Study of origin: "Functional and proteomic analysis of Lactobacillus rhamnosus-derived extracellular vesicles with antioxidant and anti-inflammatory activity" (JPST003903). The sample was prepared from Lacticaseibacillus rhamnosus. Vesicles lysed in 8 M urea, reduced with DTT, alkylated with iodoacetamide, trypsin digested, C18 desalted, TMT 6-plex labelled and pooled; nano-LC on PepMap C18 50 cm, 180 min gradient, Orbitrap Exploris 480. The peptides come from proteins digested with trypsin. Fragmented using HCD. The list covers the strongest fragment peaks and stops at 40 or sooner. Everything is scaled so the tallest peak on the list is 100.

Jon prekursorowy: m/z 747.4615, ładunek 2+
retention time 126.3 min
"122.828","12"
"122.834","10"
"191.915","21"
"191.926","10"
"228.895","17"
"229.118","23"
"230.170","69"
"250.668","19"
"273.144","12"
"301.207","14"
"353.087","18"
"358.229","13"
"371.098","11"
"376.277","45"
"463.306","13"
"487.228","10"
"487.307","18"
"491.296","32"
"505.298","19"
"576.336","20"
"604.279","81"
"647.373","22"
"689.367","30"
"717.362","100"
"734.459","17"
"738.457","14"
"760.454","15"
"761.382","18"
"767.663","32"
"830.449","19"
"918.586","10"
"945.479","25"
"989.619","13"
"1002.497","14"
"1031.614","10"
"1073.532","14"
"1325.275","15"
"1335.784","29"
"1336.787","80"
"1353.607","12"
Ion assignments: {"y1": 376.277, "y2": 463.306, "y5": 734.459, "y7": 918.586, "y8": 989.619, "b1": 301.207, "b2": 358.229, "b3": 505.298, "b4": 576.336, "b5": 647.373, "b6": 760.454, "b9": 1031.614, "prec-H2O(2+)": 738.457, "whole tag": 230.170}
Leading candidate: (tmt)-AGFAALSALSK(tmt)
Probability correct: 99%
Also possible: none
Elemental formula: C63[13C]8H118N14[15N]2O18; Theoretical neutral mass: 1492.9019 Da; Share of listed intensity explained: 30%; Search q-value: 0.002; Neutral mass: 1492.908 Da; Peptide ends: one end was not made by the enzyme; Residues the ladder does not order: S7-L9